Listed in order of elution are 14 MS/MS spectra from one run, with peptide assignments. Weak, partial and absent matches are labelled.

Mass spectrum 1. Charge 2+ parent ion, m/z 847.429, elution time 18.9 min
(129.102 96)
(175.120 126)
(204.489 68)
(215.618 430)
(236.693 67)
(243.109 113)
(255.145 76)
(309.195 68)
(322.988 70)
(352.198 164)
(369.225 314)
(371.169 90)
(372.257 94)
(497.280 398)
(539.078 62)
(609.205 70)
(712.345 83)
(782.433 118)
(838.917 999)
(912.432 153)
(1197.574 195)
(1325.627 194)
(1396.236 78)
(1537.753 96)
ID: NQQFHKEREQPPR, high, 99%
Mods: none; Formula: C72H112N26O22; Taxon: Mus musculus; Observed mass: 1692.843 Da
Annotated peaks: 175.12 y1; 243.11 b2; 255.15 y2-17; 352.20 y3-17; 369.23 y3; 371.17 b3; 497.28 y4; 782.43 y6; 838.92 precursor-17^2; 912.43 b7; 1197.57 b9; 1325.63 b10

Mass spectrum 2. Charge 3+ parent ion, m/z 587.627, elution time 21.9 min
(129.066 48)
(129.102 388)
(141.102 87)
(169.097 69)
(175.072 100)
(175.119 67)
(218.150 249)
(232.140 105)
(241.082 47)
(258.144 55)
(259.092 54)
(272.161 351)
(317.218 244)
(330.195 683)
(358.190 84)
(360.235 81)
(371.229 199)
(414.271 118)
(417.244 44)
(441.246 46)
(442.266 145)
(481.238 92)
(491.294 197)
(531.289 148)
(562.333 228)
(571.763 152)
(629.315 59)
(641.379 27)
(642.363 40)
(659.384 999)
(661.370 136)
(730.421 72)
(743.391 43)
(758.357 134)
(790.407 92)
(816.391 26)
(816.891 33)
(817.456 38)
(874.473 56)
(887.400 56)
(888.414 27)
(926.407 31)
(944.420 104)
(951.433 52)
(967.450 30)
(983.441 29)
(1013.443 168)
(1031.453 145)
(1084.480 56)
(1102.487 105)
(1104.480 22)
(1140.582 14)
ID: KLEEEEEGSAPATSRK, high, 99%
Mods: none; Formula: C72H121N21O30; Taxon: Mus musculus; Observed mass: 1759.859 Da
Annotated peaks: 129.10 y1-18; 141.10 internal AP-28; 169.10 internal AP; 241.08 internal EE-18; 259.09 internal EE; 330.20 y6^2; 371.23 b3; 491.29 y4; 562.33 y5; 629.32 b5; 641.38 y6-18; 642.36 y6-17; 659.38 y6; 730.42 y7; 758.36 b6; 816.89 y15^2; 817.46 y8; 874.47 y9; 887.40 b7; 926.41 b8-18; 944.42 b8; 1013.44 b9-18; 1031.45 b9; 1084.48 b10-18; 1102.49 b10

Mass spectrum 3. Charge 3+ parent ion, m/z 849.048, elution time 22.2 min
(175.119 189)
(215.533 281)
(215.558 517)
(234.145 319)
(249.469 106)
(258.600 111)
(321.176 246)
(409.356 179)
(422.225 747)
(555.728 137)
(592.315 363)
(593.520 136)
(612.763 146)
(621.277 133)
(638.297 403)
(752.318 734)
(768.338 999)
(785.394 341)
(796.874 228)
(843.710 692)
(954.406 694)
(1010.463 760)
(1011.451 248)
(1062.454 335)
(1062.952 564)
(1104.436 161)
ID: YSRETDSDRNPVDKEDTDTSSK, fairly high, 90%
Mods: none; Formula: C101H161N31O46; Taxon: Mus musculus; Observed mass: 2544.122 Da
Annotated peaks: 234.15 y2; 321.18 y3; 422.23 y4; 612.76 b10^2; 621.28 y6-17; 638.30 y6; 752.32 b6; 768.34 b13^2; 1010.46 y9; 1062.45 b18^2; 1062.95 b18^2 isotope

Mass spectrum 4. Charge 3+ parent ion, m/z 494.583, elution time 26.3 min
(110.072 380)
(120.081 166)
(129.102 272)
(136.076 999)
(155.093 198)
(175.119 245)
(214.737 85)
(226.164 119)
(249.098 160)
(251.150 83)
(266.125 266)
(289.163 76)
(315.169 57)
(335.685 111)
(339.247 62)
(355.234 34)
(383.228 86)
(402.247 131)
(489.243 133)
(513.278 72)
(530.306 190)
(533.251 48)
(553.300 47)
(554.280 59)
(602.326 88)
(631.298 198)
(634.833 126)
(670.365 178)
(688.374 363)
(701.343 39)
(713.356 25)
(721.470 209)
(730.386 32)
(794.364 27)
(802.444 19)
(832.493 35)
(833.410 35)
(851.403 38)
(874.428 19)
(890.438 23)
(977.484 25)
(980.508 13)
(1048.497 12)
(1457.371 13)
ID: KDTAASGYGTQNIR, fairly high, 90%
Mods: none; Formula: C61H100N20O23; Taxon: Mus musculus; Observed mass: 1480.727 Da
Annotated peaks: 136.08 immonium Y; 175.12 y1; 335.69 y6-18^2; 402.25 y3; 489.24 y9-18^2; 513.28 y4-17; 530.31 y4; 631.30 b7; 670.37 y6-18; 688.37 y6; 794.36 b8; 851.40 b9; 890.44 y8-18; 977.48 y9-18

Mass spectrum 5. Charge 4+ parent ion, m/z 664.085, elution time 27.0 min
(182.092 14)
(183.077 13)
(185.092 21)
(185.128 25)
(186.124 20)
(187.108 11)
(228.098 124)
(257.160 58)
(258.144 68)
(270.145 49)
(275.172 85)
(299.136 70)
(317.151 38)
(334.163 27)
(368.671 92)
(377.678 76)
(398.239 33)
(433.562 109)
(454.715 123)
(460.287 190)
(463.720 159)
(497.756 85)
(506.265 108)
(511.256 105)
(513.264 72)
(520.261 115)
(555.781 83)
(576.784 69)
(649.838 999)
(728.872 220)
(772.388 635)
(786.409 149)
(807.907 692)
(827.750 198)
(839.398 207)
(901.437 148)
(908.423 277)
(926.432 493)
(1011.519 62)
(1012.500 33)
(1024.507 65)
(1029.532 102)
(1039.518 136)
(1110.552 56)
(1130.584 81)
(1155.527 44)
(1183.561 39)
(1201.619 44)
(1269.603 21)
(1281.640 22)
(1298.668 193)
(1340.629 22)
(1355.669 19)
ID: ATPRPDSNSLASSAPATKDNPDGKQK, high, 99%
Mods: none; Formula: C109H181N35O42; Taxon: Mus musculus; Observed mass: 2652.311 Da
Annotated peaks: 185.13 internal LA; 186.12 internal GK; 257.16 y2-18; 258.14 y2-17; 270.15 b3; 275.17 y2; 398.24 internal PATK; 433.56 y12^3; 454.72 b9-18^2; 460.29 y4; 463.72 b9^2; 511.26 b10-18^2; 513.26 internal PATKD; 520.26 b10^2; 555.78 b11^2; 649.84 y12^2; 728.87 y14^2; 772.39 y15^2; 786.41 y7; 807.91 y16^2; 827.75 y24^3; 839.40 b8; 901.44 y8; 908.42 b9-18; 926.43 b9; 1011.52 y9-18; 1012.50 y9-17; 1029.53 y9; 1039.52 b10; 1110.55 b11; 1130.58 y10; 1201.62 y11; 1281.64 y12-17; 1298.67 y12

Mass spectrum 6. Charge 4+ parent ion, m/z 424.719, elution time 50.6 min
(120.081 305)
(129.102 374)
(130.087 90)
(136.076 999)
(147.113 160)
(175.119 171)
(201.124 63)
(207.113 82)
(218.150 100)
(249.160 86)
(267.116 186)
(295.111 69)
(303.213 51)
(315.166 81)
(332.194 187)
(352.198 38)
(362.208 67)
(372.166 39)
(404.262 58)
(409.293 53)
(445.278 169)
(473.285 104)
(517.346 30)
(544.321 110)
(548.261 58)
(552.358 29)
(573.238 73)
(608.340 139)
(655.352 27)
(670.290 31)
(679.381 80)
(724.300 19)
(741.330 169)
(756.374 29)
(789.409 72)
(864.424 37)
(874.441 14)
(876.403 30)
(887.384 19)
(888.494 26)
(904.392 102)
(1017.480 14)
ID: AYHNSPAYLAYINAK, high, 99%
Mods: none; Formula: C79H114N20O22; Taxon: Mus musculus; Observed mass: 1694.847 Da
Annotated peaks: 129.10 y1-18; 130.09 y1-17; 136.08 immonium Y; 147.11 y1; 201.12 y2-17; 207.11 a2; 218.15 y2; 315.17 y3-17; 332.19 y3; 372.17 b3; 445.28 y4; 573.24 b5; 608.34 y5; 670.29 b6; 679.38 y6; 724.30 b7-17; 741.33 b7; 876.40 a8; 904.39 b8; 1017.48 b9

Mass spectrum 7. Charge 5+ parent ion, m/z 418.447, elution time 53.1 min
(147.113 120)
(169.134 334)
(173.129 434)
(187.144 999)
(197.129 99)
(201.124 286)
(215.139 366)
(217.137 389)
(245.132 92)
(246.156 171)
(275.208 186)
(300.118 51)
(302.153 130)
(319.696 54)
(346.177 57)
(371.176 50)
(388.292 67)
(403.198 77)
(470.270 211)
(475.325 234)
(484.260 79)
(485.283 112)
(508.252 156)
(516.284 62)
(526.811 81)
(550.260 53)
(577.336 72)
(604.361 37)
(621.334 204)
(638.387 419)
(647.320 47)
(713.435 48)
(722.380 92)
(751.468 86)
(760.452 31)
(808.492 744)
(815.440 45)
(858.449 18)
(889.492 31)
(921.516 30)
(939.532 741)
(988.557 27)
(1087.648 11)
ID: LPSDLHPIKVVEGVKELSK, fairly high, 90%
Mods: none; Formula: C95H162N24O28; Taxon: Mus musculus; Observed mass: 2087.199 Da
Annotated peaks: 147.11 y1; 604.36 y5; 713.44 y13^2; 760.45 y7; 889.49 y8; 939.53 y17^2; 988.56 y9
Probable second peptide in the scan: VTIMGIYSIKK (3+, m/z 418.25): 201.12 b2; 275.21 y2; 388.29 y3; 638.39 y5; 751.47 y6; 808.49 y7

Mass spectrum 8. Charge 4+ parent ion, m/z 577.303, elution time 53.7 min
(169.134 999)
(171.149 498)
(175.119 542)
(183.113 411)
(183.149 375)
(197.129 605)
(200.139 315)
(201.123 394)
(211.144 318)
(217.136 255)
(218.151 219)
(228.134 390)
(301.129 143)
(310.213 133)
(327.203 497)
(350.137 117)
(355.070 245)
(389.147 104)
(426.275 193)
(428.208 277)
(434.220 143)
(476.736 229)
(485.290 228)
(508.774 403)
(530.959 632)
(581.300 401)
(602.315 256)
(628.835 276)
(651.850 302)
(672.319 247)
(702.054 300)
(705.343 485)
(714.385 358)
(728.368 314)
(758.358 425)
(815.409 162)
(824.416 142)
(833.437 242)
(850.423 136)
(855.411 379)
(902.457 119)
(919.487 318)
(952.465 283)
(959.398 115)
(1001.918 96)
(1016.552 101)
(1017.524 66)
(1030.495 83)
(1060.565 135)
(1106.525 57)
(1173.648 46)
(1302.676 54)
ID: VVQVYADTQEINLKGDSEVAK, fairly high, 90%
Mods: none; Formula: C100H164N26O36; Taxon: Mus musculus; Observed mass: 2305.183 Da
Annotated peaks: 171.15 a2; 200.14 y2-18; 201.12 y2-17; 218.15 y2; 327.20 b3; 350.14 internal YAD; 426.28 b4; 651.85 y12^2; 705.34 y7; 815.41 y15-17^2; 833.44 y8; 850.42 y16-18^2; 1060.57 y10; 1173.65 y11

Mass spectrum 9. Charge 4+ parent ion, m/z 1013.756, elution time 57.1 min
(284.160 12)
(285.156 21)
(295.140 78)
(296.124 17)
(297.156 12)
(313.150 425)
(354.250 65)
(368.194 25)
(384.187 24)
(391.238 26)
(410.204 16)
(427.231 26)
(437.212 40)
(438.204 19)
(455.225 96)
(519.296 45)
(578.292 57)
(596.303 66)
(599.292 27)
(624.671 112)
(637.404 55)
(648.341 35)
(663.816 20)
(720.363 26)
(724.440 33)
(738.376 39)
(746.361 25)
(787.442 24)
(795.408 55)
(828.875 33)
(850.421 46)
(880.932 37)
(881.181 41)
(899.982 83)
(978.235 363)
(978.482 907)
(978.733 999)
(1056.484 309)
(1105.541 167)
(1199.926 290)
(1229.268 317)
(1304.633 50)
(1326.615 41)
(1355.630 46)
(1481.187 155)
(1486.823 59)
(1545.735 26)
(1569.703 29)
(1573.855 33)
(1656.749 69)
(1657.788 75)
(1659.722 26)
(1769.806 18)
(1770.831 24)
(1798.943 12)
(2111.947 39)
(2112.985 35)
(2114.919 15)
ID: AAPQSPSVPKKPGPPVLSSDPNMLSNEEAGHHFEQMLK, fairly high, 90%
Mods: none; Formula: C177H279N49O56S2; Taxon: Mus musculus; Observed mass: 4050.995 Da
Annotated peaks: 284.16 internal PSV; 295.14 internal PQS-18; 297.16 internal APQ; 313.15 internal PQS; 354.25 internal PKK; 368.19 b4; 384.19 internal APQS; 391.24 y3; 410.20 internal PQSP; 427.23 a5; 437.21 b5-18; 438.20 b5-17; 455.23 b5; 519.30 y4; 596.30 internal PQSPSV; 599.29 y10^2; 637.40 internal PSVPKK; 648.34 y5; 663.82 y11^2; 720.36 b8-18; 738.38 b8; 795.41 y6; 828.88 y14^2; 978.24 y36^4; 978.48 y36^4 isotope; 978.73 y36^4 2nd isotope; 1056.48 y18^2; 1105.54 y30^3; 1199.93 y33^3; 1326.62 y11; 1355.63 y24^2; 1481.19 y27^2; 1569.70 y13; 1656.75 y14; 1657.79 y30^2; 1769.81 y15; 2111.95 y18

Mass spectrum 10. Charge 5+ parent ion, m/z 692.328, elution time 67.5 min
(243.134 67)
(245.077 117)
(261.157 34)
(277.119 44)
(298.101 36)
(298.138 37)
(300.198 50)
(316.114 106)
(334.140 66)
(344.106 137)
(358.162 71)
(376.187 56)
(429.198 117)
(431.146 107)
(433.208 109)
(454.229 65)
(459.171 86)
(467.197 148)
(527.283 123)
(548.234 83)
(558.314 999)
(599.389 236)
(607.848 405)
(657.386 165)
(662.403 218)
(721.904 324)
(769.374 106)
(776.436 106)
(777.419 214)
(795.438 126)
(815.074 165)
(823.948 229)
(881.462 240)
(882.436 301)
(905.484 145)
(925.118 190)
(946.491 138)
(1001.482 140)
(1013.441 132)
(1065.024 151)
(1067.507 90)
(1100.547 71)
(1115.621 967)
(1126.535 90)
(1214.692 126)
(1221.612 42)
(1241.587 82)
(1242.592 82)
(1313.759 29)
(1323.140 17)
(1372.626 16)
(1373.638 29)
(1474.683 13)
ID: (ac)-ADDIDIEAMLEAPYKKDENKLNSANGHEER, fairly high, 90%
Mods: acetylation on the N-terminus; Formula: C145H229N41O55S; Taxon: Mus musculus; Observed mass: 3456.604 Da
Annotated peaks: 277.12 y4-17^2; 316.11 a3; 344.11 b3; 376.19 y10^3; 433.21 y3; 925.12 y24^3; 1013.44 y9; 1065.02 y18^2; 1100.55 y19^2; 1126.54 y10; 1221.61 y21^2

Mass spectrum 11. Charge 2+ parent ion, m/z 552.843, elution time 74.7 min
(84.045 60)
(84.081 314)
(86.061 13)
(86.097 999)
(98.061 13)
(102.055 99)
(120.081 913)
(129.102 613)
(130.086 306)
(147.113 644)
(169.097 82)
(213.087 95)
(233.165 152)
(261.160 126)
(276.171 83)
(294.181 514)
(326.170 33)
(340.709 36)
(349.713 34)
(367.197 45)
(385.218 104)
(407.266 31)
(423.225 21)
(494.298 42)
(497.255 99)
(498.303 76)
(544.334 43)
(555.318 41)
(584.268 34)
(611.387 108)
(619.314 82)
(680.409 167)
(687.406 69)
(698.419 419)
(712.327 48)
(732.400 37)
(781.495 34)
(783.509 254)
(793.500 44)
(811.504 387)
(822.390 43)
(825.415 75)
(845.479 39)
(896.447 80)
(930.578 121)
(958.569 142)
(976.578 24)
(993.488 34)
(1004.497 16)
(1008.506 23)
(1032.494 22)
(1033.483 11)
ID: RLDILSIFK, high, 99%
Mods: none; Formula: C52H89N13O13; Observed mass: 1103.671 Da
Annotated peaks: 84.08 immonium K-17; 86.10 immonium L/I; 120.08 immonium F; 129.10 y1-18; 130.09 y1-17; 147.11 y1; 233.17 internal IF-28; 261.16 internal IF; 276.17 y2-18; 294.18 y2; 340.71 b6-18^2; 349.71 b6^2; 385.22 b3; 407.27 y3; 494.30 y4; 498.30 b4; 544.33 precursor-17^2; 611.39 b5; 680.41 b6-18; 698.42 b6; 783.51 a7; 793.50 b7-18; 811.50 b7; 930.58 a8; 958.57 b8
Probable second peptide in the scan: LPALQMFMR (2+, m/z 553.80): 584.27 y4; 712.33 y5; 825.42 y6; 896.45 y7

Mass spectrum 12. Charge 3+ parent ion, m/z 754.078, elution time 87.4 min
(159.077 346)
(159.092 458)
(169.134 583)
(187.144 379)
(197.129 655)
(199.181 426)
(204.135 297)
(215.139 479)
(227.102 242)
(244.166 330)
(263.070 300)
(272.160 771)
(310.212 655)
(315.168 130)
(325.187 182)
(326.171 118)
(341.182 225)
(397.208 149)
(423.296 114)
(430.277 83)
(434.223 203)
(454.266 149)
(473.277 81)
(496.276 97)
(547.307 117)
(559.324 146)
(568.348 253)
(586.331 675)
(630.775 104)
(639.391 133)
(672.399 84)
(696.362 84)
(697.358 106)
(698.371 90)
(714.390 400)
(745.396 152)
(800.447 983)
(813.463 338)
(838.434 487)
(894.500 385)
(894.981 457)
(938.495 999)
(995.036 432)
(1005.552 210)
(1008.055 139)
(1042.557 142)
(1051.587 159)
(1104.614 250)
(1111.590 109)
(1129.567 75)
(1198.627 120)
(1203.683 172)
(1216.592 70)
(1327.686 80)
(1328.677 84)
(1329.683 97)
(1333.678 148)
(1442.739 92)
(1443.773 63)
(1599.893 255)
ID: SALLSIWRPSSDLSSLLTEGK, high, 99%
Mods: none; Formula: C100H166N26O33; Taxon: Mus musculus; Observed mass: 2259.212 Da
Annotated peaks: 159.08 b2; 159.09 immonium W; 204.14 y2; 244.17 a3; 272.16 b3; 315.17 y3-18; 434.22 y4; 454.27 b5-18; 547.31 y5; 745.40 y14^2; 838.43 y15^2; 894.98 y16^2; 938.50 y17^2; 995.04 y18^2; 1051.59 y19^2; 1333.68 y13

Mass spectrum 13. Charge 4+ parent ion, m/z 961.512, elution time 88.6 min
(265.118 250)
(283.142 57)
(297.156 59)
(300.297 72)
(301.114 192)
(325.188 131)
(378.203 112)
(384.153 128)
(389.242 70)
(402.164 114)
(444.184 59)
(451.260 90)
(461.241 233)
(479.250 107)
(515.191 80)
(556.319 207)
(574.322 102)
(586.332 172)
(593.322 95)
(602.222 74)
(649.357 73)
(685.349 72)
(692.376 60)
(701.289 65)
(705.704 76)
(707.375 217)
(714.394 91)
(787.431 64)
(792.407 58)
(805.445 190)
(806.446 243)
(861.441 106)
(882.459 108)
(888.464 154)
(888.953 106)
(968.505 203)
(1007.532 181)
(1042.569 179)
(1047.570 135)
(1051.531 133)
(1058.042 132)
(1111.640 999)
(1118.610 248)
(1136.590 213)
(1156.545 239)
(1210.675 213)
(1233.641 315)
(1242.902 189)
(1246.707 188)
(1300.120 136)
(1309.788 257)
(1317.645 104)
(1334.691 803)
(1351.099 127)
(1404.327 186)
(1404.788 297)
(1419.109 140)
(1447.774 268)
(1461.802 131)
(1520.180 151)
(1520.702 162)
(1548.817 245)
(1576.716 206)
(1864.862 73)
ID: NGETMSVGFLSQTYLEVIKAEHVVVPIVTFNKHR, low, 60%
Observed mass: 3842.019 Da
Annotated peaks: 301.11 b3; 378.20 internal TYL; 384.15 b4-18; 402.16 b4; 451.26 y7^2; 515.19 b5-18; 556.32 y9^2; 602.22 b6-18; 701.29 b7-18; 1111.64 y9; 1309.79 y11

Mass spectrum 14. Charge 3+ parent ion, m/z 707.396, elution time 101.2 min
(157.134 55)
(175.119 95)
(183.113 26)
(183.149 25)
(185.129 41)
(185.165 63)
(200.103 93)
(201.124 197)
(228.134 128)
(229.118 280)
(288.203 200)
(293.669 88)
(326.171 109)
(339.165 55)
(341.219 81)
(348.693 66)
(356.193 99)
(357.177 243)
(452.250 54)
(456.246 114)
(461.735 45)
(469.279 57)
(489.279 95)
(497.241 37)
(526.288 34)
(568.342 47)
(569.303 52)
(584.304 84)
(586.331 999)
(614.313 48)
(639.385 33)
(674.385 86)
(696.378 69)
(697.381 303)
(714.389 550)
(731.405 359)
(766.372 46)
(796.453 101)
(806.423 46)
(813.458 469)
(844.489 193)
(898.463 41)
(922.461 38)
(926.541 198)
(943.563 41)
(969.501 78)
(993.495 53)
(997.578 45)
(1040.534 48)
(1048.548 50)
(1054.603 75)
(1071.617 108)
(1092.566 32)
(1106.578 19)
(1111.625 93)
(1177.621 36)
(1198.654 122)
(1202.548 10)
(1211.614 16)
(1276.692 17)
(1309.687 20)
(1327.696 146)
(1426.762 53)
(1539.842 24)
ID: ALPLDPAGNTVGAVIGSALDLR, fairly high, 90%
Mods: none; Formula: C93H158N26O30; Taxon: Mus musculus; Observed mass: 2119.166 Da
Annotated peaks: 157.13 a2; 175.12 y1; 185.13 b2; 228.13 internal VGA; 288.20 y2; 326.17 internal PLD; 341.22 internal GAVI; 674.39 y6; 731.41 y7; 844.49 y8; 943.56 y9; 997.58 y10-17; 1071.62 y11; 1106.58 b12; 1177.62 b13; 1276.69 b14

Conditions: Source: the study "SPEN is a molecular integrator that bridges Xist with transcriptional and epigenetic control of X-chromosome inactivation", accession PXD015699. The sample originates from Mus musculus. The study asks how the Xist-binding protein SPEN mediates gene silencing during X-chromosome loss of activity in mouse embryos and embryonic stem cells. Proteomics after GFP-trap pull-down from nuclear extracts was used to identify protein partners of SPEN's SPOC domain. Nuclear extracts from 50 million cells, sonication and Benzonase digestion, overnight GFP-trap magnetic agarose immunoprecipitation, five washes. The sample was digested using trypsin. The fragmentation method was HCD, and the measurements were made on Q Exactive HF-X.